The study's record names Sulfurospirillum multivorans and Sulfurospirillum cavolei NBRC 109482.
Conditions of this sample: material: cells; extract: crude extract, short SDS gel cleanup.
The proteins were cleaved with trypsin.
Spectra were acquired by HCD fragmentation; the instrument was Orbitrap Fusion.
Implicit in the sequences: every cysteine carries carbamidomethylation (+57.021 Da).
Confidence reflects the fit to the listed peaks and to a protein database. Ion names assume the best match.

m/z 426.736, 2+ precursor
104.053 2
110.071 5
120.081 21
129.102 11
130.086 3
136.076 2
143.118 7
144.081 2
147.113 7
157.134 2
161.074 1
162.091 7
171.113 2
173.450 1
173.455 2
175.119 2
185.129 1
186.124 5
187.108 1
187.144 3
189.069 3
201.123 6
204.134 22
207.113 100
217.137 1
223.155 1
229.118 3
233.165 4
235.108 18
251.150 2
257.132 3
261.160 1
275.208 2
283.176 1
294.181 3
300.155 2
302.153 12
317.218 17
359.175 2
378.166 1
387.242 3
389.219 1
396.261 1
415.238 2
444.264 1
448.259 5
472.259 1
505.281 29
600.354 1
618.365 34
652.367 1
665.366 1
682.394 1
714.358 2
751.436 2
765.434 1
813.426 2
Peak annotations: 207.113 is a2, 618.365 is y6, 505.281 is y5, 204.134 is y2, 120.081 is Imm-F, 235.108 is b2, 317.218 is y3, 302.153 is LGM internal, 129.102 is y1-H2O, 147.113 is y1, 143.118 is LG-CO internal, 448.259 is y4, 186.124 is y2-H2O, 233.165 is FL-CO internal, 130.086 is y1-NH3, 189.069 is GM internal, 171.113 is LG internal, 104.053 is Imm-M, 359.175 is GMLG internal, 415.238 is LGML internal, 187.108 is y2-NH3, 261.160 is FL internal, 161.074 is GM-CO internal, 765.434 is y7
Putative peptide: SFLGMLGK
How sure: 0.99
Runners-up: n/a
Mods: none
Bond coverage: 7 of 7
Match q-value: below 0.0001
Organism: Sulfurospirillum multivorans
Measured neutral mass: 851.457 Da